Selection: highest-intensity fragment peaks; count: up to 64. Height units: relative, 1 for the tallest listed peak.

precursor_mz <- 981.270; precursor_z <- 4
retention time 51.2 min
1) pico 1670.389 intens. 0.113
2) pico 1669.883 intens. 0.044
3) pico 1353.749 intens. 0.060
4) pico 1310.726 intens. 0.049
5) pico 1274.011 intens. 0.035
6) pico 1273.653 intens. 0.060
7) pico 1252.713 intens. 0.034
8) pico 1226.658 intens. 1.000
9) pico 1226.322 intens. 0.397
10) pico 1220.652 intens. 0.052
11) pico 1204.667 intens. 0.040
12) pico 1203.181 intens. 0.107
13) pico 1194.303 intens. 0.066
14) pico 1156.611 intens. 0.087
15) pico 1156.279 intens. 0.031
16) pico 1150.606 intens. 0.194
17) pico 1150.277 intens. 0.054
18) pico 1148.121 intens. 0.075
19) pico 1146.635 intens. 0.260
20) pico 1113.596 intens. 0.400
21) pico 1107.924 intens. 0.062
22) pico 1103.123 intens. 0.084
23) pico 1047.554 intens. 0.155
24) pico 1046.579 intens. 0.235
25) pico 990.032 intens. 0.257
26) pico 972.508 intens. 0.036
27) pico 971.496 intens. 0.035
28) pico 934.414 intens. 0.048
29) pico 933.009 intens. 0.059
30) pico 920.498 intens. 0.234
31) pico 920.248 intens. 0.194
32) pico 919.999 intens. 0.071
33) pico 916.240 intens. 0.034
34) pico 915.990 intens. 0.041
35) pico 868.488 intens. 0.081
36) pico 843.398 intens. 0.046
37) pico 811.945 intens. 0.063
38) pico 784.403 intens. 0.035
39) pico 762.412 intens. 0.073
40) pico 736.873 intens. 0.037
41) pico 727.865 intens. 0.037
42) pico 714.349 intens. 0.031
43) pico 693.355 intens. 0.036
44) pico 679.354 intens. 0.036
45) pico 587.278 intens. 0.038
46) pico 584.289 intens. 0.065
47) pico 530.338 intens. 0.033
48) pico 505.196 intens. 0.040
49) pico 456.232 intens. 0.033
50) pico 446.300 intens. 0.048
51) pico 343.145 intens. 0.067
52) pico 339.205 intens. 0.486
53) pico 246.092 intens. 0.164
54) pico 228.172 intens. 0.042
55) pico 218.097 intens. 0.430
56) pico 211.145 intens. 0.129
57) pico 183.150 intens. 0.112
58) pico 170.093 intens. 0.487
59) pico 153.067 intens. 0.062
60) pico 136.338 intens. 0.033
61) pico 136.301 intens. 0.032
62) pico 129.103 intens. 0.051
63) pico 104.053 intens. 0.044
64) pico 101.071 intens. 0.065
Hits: {"NMPLQPDYEKSDVISILNELVGEYDRSKIESLVK": "99%"}
Modified residues: none | Chemical formula: C173H281N43O58S | Backbone bonds with an ion: 17 of 33 | From protein: CDC48 cell division cycle protein family member (MMP0176, Q6M0U2) | Residues: 360-393 | Taxon: Methanococcus maripaludis | Observed mass: 3921.051 Da
Explained peaks: imm Q = 101.071, imm M = 104.053, y1-H2O = 129.103, internal-PL-CO = 183.150, internal-PL = 211.145, a2 = 218.097, y2-H2O = 228.172, b2 = 246.092, internal-PLQ = 339.205, b3 = 343.145, y4 = 446.300, b4 = 456.232, internal-PDYE = 505.196, y9²⁺ = 530.338, b5 = 584.289, internal-PLQPDY = 714.349, y13²⁺ = 762.412, y14²⁺ = 811.945, y15²⁺ = 868.488, y32⁴⁺ = 919.999, y32⁴⁺+i = 920.248, y32⁴⁺+2i = 920.498, y16²⁺ = 933.009, b17²⁺ = 972.508, y17²⁺ = 990.032, y18²⁺ = 1046.579, y19²⁺ = 1103.123, y29³⁺ = 1113.596, y20²⁺ = 1146.635, y30³⁺ = 1156.279, y30³⁺+i = 1156.611, y21²⁺ = 1203.181, y32³⁺ = 1226.322, y32³⁺+i = 1226.658, y22²⁺ = 1252.713, y24²⁺ = 1353.749, y29²⁺ = 1669.883, y29²⁺+i = 1670.389

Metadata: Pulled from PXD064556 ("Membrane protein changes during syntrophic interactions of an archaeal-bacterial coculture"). The study's record names Nitratidesulfovibrio vulgaris str. Hildenborough and Methanococcus maripaludis S2. The sample: material: whole cells; medium: CCMA medium, anaerobic, 37 °C; time: stationary phase. Enzyme: trypsin. Instrument: Orbitrap Exploris 480; fragmentation: HCD.